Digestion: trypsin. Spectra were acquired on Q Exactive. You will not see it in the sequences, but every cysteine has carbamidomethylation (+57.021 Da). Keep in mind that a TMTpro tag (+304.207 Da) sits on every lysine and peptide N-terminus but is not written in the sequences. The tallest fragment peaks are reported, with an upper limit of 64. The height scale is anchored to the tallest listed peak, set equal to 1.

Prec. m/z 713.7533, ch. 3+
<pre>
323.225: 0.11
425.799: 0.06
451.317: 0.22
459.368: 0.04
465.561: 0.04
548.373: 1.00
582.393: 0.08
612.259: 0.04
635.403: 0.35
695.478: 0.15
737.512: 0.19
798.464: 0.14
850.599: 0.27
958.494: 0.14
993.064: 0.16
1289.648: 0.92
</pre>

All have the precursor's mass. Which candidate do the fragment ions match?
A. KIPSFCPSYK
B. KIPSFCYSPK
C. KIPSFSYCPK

Answer: B (KIPSFCYSPK). Matched b and y ion counts: 7 for A, 9 for B and 7 for C.

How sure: confident
Assignments: 425.799 [b2²⁺] | 451.317 [y1] | 548.373 [y2] | 635.403 [y3] | 737.512 [b1] | 798.464 [y4] | 850.599 [b2] | 958.494 [y5] | 1289.648 [y8]